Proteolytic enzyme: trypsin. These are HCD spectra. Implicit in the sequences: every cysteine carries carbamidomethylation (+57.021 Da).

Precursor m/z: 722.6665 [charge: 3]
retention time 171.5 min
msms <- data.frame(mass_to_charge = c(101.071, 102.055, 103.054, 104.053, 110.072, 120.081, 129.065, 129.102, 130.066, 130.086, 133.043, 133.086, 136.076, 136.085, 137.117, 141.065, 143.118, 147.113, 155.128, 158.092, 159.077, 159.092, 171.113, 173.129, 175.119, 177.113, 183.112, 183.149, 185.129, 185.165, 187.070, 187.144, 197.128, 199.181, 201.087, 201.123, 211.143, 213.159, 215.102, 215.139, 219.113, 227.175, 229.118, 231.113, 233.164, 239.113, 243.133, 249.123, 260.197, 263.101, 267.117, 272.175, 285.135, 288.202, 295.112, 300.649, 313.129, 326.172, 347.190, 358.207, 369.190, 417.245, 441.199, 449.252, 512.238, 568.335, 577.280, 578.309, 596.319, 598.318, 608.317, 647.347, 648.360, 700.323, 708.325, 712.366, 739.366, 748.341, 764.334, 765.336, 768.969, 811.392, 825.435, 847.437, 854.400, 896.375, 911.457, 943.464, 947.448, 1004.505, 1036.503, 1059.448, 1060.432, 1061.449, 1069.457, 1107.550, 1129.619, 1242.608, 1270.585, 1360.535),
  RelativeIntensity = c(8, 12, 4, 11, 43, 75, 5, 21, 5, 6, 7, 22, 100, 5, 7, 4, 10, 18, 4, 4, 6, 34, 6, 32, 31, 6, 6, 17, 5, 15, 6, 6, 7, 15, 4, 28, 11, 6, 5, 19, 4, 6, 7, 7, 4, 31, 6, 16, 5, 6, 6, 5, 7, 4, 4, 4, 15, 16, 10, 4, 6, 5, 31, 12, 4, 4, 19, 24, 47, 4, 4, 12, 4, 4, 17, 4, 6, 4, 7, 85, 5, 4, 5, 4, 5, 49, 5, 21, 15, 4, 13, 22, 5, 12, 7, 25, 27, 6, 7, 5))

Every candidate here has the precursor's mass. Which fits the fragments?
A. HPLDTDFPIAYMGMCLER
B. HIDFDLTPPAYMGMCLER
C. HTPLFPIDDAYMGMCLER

It is C, HTPLFPIDDAYMGMCLER.

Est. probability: 0.99
Peak labels: 136.076 (imm Y), 765.336 (y6), 120.081 (imm F), 896.375 (y7), 596.319 (b5), 110.072 (imm H), 441.199 (internal PIDD), 239.113 (b2), 175.119 (y1), 201.123 (internal ID-CO), 1107.550 (b10), 578.309 (b5-H2O), 1059.448 (y8), 577.280 (y4), 215.139 (internal LE-CO), 183.149 (internal PL-CO), 708.325 (y5), 326.172 (internal PID), 1036.503 (b9), 102.055 (imm E), 449.252 (b4), 211.143 (internal PL), 104.053 (imm M), 347.190 (b6++), 229.118 (internal ID), 133.043 (imm C(cam)), 159.077 (internal DA-CO), 267.117 (internal YM-CO), 243.133 (internal LE), 187.070 (internal DA), 417.245 (y3), 1360.535 (y11), 512.238 (internal PIDDA), 158.092 (y1-NH3), 295.112 (internal YM)